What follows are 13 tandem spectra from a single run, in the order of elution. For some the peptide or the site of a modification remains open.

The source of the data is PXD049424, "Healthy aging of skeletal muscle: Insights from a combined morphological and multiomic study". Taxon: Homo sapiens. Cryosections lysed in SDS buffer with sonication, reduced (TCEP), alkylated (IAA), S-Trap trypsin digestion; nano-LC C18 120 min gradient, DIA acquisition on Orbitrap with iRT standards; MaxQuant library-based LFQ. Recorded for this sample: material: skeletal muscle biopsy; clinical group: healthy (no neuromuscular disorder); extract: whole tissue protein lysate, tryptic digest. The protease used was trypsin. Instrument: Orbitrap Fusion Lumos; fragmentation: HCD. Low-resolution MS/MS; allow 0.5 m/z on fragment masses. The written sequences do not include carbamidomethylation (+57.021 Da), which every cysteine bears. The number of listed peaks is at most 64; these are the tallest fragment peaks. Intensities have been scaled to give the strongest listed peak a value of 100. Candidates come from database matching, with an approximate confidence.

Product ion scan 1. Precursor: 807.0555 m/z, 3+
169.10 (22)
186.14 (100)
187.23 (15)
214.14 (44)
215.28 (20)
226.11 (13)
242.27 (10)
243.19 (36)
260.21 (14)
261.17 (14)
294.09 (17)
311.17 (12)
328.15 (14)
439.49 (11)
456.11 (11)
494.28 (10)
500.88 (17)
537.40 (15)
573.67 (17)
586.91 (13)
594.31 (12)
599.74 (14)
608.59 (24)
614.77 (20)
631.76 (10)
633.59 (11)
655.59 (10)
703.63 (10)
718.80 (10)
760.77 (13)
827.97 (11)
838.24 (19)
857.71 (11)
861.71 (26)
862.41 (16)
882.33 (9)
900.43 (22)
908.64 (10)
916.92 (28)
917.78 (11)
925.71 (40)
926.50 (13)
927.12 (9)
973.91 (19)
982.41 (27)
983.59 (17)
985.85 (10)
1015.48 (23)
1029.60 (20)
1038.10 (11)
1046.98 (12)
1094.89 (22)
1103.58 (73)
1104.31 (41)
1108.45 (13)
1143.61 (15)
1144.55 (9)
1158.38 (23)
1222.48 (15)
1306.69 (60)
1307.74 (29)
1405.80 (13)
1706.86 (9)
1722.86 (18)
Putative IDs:
#1 NVNQIQSDN[Deamidated]VYKDEYNSFLK (0.85)
#2 NVNQIQ[Deamidated]SDNVYKDEYNSFLK (0.10)
Modified residues: deamidation on N9; Calculated mass: 2418.1339 Da; Mass error: +4.4 ppm; Intensity explained: 52%; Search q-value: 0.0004; Source protein: Nebulin (NEB, P20929); Location: 1426-1445
Ions assigned (best match): [(186.14, "a2"), (214.14, "b2"), (242.27, "y2-18"), (243.19, "y2-17"), (260.21, "y2"), (311.17, "b3-17"), (328.15, "b3"), (456.11, "b4"), (494.28, "y4"), (655.59, "y16^3"), (703.63, "y11^2"), (760.77, "y12^2 or b13^2"), (900.43, "y7"), (916.92, "y15-18^2"), (925.71, "y15^2"), (982.41, "y16^2"), (1015.48, "y8"), (1046.98, "y17^2"), (1103.58, "y18^2"), (1143.61, "y9"), (1144.55, "y9 13C"), (1306.69, "y10"), (1307.74, "y10 13C"), (1405.80, "y11"), (1722.86, "y14")]

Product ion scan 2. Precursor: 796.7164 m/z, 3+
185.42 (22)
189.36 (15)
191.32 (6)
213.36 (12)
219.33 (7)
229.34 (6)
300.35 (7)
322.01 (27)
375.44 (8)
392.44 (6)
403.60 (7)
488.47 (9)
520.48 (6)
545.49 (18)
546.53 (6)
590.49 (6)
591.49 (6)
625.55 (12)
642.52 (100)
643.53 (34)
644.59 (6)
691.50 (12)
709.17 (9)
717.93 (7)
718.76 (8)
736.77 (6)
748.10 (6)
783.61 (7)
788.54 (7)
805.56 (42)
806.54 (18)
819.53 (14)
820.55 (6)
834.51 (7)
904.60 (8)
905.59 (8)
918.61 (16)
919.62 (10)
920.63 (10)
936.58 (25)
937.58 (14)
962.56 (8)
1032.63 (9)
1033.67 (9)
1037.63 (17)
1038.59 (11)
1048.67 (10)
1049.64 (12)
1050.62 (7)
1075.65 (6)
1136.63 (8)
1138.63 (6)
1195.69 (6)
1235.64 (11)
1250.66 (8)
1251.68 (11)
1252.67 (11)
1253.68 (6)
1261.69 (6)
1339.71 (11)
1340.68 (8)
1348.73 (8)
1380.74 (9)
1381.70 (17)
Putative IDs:
#1 KDLYANNVMSGGTTMYPGIADR[Methyl] (0.80)
#2 KDLYANNVMSGGTTMYPGIAD[Methyl]R (0.05)
Source protein: Actin, alpha skeletal muscle (ACTA1, P68133); Location: 293-314
Ions assigned (best match): [(189.36, "y1"), (322.01, "y6^2"), (375.44, "y3"), (488.47, "y4"), (520.48, "b4"), (545.49, "y5"), (546.53, "y5 13C"), (591.49, "b5"), (642.52, "y6"), (643.53, "y6 13C"), (717.93, "b14-18^2"), (783.61, "b15-18^2"), (788.54, "y7-17"), (805.56, "y7"), (806.54, "y7 13C"), (819.53, "b7"), (820.55, "b7 13C"), (918.61, "b8"), (919.62, "b8 13C"), (936.58, "y8"), (937.58, "y8 13C"), (1032.63, "b9-17"), (1037.63, "y9"), (1038.59, "y9 13C"), (1049.64, "b9"), (1050.62, "b9 13C"), (1136.63, "b10"), (1138.63, "y10"), (1195.69, "y11"), (1250.66, "b12"), (1252.67, "y12"), (1253.68, "y12 13C"), (1339.71, "y13"), (1340.68, "y13 13C")]

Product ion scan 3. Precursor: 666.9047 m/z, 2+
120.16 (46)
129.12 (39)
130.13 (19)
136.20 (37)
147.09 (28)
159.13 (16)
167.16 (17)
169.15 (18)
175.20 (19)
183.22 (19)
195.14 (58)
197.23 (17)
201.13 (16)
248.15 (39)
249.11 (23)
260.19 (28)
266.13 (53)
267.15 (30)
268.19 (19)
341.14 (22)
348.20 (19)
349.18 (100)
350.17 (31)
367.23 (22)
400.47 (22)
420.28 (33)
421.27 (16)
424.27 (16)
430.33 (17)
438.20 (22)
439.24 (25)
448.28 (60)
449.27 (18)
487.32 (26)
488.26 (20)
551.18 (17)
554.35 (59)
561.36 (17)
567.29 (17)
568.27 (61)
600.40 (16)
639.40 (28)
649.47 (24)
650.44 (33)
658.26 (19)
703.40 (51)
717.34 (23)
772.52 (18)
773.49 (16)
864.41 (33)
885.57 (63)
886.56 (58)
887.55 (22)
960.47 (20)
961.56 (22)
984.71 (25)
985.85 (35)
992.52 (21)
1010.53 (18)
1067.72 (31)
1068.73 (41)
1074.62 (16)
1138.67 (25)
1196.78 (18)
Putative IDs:
#1 HGAT[Dehydrated]VLTALGGILK (0.90)
Modified residues: dehydration on T4; Calculated mass: 1331.7925 Da; Mass error: +1.7 ppm; Intensity explained: 42%; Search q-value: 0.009; Source protein: Myoglobin (MB, P02144); Location: 65-78
Ions assigned: [(129.12, "y1-18"), (147.09, "y1"), (167.16, "a2"), (195.14, "b2"), (248.15, "b3-18"), (260.19, "y2"), (266.13, "b3"), (349.18, "b4"), (350.17, "b4 13C"), (367.23, "b8^2"), (420.28, "a5"), (430.33, "y4"), (448.28, "b5"), (449.27, "b5 13C"), (487.32, "y5"), (561.36, "b6"), (600.40, "y6"), (772.52, "y8"), (885.57, "y9"), (960.47, "b11"), (984.71, "y10"), (1067.72, "y11"), (1138.67, "y12")]

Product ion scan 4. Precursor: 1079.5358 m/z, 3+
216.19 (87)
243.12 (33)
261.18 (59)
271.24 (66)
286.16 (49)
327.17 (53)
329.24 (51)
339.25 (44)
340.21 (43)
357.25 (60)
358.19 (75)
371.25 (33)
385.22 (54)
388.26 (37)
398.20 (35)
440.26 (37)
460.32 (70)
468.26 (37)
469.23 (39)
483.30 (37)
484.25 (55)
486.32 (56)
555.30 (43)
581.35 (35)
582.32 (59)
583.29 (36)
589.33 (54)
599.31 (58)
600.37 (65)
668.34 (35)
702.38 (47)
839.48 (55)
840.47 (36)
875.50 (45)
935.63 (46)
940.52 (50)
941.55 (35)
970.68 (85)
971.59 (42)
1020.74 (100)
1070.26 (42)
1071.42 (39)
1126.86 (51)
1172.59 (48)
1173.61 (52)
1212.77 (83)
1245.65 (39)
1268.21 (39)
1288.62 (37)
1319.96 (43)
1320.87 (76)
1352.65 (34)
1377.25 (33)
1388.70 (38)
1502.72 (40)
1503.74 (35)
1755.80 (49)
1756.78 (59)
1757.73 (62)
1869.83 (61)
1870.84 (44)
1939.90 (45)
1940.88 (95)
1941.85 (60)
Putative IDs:
#1 AAQSQLSQGDLVVAID[Dehydrated]GVNTDTMTHLEAQNK (0.60)
#2 AAQSQLSQGDLVVAIDGVNTD[Dehydrated]TMTHLEAQNK (0.10)
#3 AAQSQLSQGDLVVAIDGVNT[Dehydrated]DTMTHLEAQNK (0.05)
Ions assigned (best match): [(243.12, "a3 or y2-18"), (261.18, "y2"), (271.24, "b3"), (358.19, "b4"), (371.25, "y3-18"), (460.32, "y4"), (468.26, "b5-18"), (486.32, "b5"), (581.35, "b6-18"), (589.33, "y5"), (599.31, "b6"), (668.34, "b7-18"), (702.38, "y6"), (839.48, "y7"), (840.47, "y7 13C"), (940.52, "y8"), (941.55, "y8 13C"), (970.68, "y18^2"), (1172.59, "y10"), (1268.21, "b25^2"), (1319.96, "y25^2"), (1388.70, "y12"), (1502.72, "y13"), (1503.74, "y13 13C"), (1755.80, "y16"), (1756.78, "y16 13C"), (1939.90, "y18")]

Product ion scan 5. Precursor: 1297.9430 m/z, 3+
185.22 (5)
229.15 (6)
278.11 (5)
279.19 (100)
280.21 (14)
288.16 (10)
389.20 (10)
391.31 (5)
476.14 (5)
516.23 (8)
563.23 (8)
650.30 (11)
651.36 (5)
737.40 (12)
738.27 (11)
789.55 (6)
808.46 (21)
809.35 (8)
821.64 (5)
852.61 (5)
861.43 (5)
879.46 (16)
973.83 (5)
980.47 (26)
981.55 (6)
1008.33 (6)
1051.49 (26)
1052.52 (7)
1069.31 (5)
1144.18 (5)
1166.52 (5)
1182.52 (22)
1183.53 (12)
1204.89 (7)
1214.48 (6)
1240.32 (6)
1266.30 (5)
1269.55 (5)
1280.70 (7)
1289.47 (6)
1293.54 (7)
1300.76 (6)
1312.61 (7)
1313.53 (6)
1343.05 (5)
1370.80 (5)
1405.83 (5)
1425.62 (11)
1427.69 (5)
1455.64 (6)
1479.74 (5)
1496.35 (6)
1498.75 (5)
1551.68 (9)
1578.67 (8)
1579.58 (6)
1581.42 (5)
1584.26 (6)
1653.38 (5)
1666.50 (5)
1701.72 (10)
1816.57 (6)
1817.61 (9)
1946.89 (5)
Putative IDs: no peptide assigned

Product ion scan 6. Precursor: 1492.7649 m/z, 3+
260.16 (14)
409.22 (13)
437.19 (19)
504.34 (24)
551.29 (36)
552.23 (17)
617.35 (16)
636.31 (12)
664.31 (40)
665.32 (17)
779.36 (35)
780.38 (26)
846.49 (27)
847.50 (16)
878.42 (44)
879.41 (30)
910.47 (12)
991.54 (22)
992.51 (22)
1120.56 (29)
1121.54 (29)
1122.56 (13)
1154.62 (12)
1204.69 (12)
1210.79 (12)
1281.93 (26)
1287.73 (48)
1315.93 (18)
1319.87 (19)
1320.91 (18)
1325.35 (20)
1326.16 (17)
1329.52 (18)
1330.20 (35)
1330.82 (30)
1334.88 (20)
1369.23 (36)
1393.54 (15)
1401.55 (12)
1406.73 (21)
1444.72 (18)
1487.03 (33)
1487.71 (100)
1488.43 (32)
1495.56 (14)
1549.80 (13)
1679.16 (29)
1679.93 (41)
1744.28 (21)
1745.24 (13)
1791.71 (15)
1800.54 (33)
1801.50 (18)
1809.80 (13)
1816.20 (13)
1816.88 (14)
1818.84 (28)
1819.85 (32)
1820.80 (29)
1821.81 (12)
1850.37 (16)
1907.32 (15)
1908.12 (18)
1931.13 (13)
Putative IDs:
#1 LGEHNIDVLEGNEQFINAAKIITHPNFN[Deamidated]GNTLDNDIMLIK (0.40)
#2 LGEHNIDVLEGNEQFINAAKIITHPNFNGN[Deamidated]TLDNDIMLIK (0.15)
#3 LGEHNIDVLEGNEQFINAAKIITHPNFNGNTLDN[Deamidated]DIMLIK (0.10)
#4 LGEHNIDVLEGNEQ[Deamidated]FINAAKIITHPNFNGNTLDNDIMLIK (0.05)
Ions assigned (best match): [(260.16, "y2"), (409.22, "a4"), (437.19, "b4"), (504.34, "y4"), (551.29, "b5"), (552.23, "b5 13C"), (617.35, "y5"), (636.31, "a6"), (664.31, "b6"), (665.32, "b6 13C"), (779.36, "b7"), (846.49, "y7"), (847.50, "y7 13C"), (878.42, "b8"), (879.41, "b8 13C"), (910.47, "y16^2"), (991.54, "b9"), (1120.56, "b10"), (1287.73, "b35^3"), (1334.88, "y24^2"), (1406.73, "b38^3"), (1444.72, "y13-17"), (1487.03, "precursor-18^3"), (1679.16, "y30^2"), (1816.20, "b33^2"), (1819.85, "y16"), (1820.80, "y16 13C"), (1907.32, "y34^2")]

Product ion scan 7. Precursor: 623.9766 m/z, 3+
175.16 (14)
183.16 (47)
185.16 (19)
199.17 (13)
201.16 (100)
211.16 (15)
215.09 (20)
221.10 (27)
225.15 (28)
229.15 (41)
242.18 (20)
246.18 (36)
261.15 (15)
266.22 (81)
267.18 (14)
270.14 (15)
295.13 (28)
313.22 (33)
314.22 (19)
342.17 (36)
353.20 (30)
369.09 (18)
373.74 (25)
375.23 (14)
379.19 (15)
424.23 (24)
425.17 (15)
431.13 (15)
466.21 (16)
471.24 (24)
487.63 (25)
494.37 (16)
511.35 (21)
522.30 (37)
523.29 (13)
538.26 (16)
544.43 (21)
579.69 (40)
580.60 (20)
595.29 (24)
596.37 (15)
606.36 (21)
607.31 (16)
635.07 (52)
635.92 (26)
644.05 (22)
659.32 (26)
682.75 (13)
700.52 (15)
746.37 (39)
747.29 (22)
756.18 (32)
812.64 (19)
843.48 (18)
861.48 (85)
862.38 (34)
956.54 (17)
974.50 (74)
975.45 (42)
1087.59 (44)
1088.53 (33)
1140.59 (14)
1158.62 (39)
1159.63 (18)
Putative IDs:
#1 D[Dehydrated]LMELQALIDSHFEAR (0.65)
#2 DLME[Dehydrated]LQALIDSHFEAR (0.20)
Source protein: Troponin T, fast skeletal muscle (TNNT3, P45378); Location: 78-93
Ions assigned (best match): [(175.16, "y1"), (183.16, "a2"), (211.16, "b2"), (229.15, "y2-17"), (246.18, "y2"), (342.17, "b3"), (373.74, "y6^2"), (375.23, "y3"), (471.24, "b4"), (487.63, "y8^2"), (522.30, "y4"), (523.29, "y4 13C"), (544.43, "y9^2"), (579.69, "y10^2"), (606.36, "b11^2"), (644.05, "y11^2"), (659.32, "y5"), (700.52, "y12^2"), (746.37, "y6"), (747.29, "y6 13C"), (861.48, "y7"), (862.38, "y7 13C"), (974.50, "y8"), (975.45, "y8 13C"), (1087.59, "y9"), (1088.53, "y9 13C"), (1140.59, "y10-18"), (1158.62, "y10"), (1159.63, "y10 13C")]

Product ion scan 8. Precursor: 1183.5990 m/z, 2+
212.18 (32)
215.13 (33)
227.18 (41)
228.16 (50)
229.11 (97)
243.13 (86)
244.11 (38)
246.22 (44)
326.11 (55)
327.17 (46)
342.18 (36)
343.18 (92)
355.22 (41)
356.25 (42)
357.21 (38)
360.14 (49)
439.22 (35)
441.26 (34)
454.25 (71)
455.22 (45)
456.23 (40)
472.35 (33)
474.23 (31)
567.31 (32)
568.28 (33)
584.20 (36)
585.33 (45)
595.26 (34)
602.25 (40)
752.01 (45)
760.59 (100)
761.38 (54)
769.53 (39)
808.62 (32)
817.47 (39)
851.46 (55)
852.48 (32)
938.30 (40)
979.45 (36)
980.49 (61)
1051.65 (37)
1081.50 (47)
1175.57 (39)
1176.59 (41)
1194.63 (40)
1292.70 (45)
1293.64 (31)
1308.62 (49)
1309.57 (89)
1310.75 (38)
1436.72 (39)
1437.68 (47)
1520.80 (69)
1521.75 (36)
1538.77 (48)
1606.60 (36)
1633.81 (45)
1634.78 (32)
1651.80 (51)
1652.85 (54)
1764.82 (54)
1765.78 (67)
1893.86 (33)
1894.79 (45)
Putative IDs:
#1 EENVEIHQ[Deamidated]TLDQTLLELNNL (0.85)
Modified residues: deamidation on Q8; Calculated mass: 2365.1649 Da; Mass error: +7.8 ppm; Intensity explained: 38%; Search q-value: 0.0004
Ions assigned: [(228.16, "y2-18"), (246.22, "y2"), (342.18, "y3-18"), (355.22, "b3-18"), (360.14, "y3"), (454.25, "b4-18"), (472.35, "b4"), (602.25, "y5"), (851.46, "b7"), (852.48, "b7 13C"), (980.49, "b8"), (1081.50, "b9"), (1194.63, "b10"), (1309.57, "b11"), (1310.75, "b11 13C"), (1437.68, "b12"), (1538.77, "b13"), (1651.80, "b14"), (1652.85, "y14"), (1764.82, "b15"), (1765.78, "y15"), (1893.86, "b16"), (1894.79, "y16")]

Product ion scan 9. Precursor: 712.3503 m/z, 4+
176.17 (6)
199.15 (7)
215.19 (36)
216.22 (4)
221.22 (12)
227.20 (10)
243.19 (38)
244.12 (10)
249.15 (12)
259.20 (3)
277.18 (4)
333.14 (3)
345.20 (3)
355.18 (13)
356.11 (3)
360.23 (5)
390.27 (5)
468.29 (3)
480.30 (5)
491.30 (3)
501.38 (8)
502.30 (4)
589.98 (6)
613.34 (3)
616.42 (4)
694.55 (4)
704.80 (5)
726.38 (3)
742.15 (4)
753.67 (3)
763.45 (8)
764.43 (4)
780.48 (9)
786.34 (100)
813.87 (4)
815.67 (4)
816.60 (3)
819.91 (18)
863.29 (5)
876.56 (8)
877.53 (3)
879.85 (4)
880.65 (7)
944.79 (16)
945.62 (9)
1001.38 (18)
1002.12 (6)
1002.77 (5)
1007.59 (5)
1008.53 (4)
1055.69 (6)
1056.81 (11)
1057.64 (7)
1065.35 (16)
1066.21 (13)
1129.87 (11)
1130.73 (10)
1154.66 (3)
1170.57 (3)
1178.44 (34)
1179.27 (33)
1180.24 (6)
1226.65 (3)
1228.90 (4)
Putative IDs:
#1 IEFTPEQ[Deamidated]IEEFKEAFMLFDRTPK (0.75)
#2 IEFTPEQIEEFKEAFMLFDRTPK at M+1 (0.05)
Ions assigned (best match): [(215.19, "a2"), (227.20, "y2-17"), (243.19, "b2"), (345.20, "y3"), (390.27, "b3"), (491.30, "b4"), (501.38, "y4"), (613.34, "y10^2"), (616.42, "y5"), (742.15, "y12^2"), (763.45, "y6"), (764.43, "y6 13C"), (780.48, "y19-18^3 or y19-17^3"), (786.34, "y19^3"), (815.67, "y13^2"), (819.91, "y20^3"), (876.56, "y7"), (877.53, "y7 13C"), (944.79, "y15^2"), (1001.38, "y16^2"), (1007.59, "y8"), (1008.53, "y8 13C"), (1056.81, "y17-18^2"), (1065.35, "y17^2"), (1129.87, "y18^2"), (1154.66, "y9"), (1178.44, "y19^2")]

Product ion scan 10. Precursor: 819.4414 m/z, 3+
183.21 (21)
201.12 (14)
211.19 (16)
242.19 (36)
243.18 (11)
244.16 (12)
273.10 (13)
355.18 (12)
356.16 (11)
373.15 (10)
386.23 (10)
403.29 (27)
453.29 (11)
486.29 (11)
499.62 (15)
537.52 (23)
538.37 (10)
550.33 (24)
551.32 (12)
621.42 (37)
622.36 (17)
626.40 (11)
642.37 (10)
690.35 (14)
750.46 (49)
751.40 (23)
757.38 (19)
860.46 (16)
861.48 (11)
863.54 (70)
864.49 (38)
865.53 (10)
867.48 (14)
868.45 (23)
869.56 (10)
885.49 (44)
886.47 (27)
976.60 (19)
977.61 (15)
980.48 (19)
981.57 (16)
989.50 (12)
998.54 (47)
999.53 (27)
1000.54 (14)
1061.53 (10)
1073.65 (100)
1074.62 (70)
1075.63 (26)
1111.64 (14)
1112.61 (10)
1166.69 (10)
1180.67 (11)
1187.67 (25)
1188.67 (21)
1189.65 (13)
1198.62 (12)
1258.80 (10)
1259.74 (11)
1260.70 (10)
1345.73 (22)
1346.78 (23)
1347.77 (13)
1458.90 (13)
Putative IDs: unassigned

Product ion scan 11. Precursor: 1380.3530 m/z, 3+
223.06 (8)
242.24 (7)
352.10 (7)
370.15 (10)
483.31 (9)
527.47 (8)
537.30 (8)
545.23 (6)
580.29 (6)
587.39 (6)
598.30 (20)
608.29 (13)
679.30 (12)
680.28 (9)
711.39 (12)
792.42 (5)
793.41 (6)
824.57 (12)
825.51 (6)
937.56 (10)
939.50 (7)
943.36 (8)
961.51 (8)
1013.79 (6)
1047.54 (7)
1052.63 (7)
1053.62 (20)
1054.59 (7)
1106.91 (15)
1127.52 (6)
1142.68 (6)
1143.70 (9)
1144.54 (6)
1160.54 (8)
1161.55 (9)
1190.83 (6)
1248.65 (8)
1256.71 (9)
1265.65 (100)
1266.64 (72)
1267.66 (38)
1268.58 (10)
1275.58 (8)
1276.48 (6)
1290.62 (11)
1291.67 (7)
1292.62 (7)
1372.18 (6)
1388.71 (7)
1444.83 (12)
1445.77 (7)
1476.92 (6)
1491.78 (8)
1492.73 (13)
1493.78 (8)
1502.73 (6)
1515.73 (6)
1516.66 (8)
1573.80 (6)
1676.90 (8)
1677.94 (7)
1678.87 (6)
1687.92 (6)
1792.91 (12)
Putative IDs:
#1 SYPGSQLDILIDQGKDDQFLLDGQLLPDNFIAACTEK at M+1 (0.60)
#2 SYPGSQLDILIDQGKDDQFLLDGQLLPDN[Deamidated]FIAACTEK (0.15)
#3 SYPGSQLDILIDQGKDDQFLLDGQ[Deamidated]LLPDNFIAACTEK (0.10)
Source protein: S-formylglutathione hydrolase (ESD, P10768); Location: 210-246
Ions assigned (best match): [(223.06, "a2"), (527.47, "y9^2"), (537.30, "y4"), (608.29, "y5"), (679.30, "y6"), (792.42, "y7"), (939.50, "y8"), (961.51, "b9"), (1053.62, "y9"), (1054.59, "y9 13C"), (1248.65, "y11-17"), (1265.65, "y11"), (1266.64, "y11 13C"), (1491.78, "y13"), (1676.90, "y15"), (1677.94, "y15 13C")]

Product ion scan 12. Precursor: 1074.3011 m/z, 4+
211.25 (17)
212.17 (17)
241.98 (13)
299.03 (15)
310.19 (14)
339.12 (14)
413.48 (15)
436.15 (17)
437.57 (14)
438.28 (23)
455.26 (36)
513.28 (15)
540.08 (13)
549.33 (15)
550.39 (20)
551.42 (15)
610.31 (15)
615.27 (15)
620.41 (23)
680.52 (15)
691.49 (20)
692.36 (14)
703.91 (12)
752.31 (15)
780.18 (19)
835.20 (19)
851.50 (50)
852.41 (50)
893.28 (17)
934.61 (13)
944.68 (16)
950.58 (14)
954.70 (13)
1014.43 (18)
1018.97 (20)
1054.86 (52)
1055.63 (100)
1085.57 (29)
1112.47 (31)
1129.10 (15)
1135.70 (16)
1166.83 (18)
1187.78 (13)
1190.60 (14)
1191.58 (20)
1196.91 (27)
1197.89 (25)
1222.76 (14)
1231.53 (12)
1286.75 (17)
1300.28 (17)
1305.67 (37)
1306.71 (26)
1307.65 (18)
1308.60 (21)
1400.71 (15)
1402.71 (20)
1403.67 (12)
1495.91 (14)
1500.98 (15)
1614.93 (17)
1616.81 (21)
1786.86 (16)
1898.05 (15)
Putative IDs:
#1 GHLQIAACPNQDPLQGTTGLIPLLGIDVWEHAYYLQYK at M+1 (0.80)
Ions assigned: [(310.19, "y2"), (436.15, "b4"), (438.28, "y3"), (549.33, "b5"), (551.42, "y4"), (620.41, "b6"), (691.49, "b7"), (851.50, "b8"), (893.28, "y14^2"), (1054.86, "y17^2"), (1085.57, "y8"), (1190.60, "b11"), (1305.67, "b12"), (1306.71, "b12 13C"), (1400.71, "y10"), (1402.71, "b13"), (1403.67, "b13 13C"), (1614.93, "y12"), (1616.81, "y28^2"), (1898.05, "y15")]

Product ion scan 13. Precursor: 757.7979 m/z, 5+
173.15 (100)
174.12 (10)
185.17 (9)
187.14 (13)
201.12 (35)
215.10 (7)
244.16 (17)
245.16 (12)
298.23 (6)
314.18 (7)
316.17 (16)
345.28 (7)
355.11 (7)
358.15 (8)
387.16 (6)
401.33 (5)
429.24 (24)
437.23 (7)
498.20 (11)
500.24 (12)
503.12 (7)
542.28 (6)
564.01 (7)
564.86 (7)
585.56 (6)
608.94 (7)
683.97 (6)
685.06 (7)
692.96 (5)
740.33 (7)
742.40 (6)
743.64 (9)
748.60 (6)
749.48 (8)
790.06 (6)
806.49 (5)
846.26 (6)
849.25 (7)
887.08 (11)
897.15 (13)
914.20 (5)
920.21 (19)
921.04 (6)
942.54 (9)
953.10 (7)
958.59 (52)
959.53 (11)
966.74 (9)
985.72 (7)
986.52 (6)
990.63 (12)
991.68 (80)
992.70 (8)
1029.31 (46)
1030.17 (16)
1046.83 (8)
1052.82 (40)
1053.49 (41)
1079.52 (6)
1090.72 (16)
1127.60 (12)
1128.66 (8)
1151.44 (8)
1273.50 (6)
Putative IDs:
#1 SLADELALVDVLEDKLKGEMMDLQHGSLFLQTPK at M+1 (0.85)
Modified residues: none; Calculated mass: 3782.9474 Da; Intensity explained: 44%; Source protein: L-lactate dehydrogenase B chain (LDHB, P07195); Location: 44-77
Ions assigned: [(173.15, "a2"), (201.12, "b2"), (244.16, "y2"), (345.28, "y3"), (387.16, "b4"), (498.20, "b5-18"), (849.25, "y22^3"), (887.08, "y23^3"), (920.21, "y24^3"), (958.59, "y25^3"), (966.74, "y17^2"), (990.63, "y9"), (1029.31, "y27^3"), (1052.82, "y28^3"), (1127.60, "y10"), (1128.66, "y10 13C")]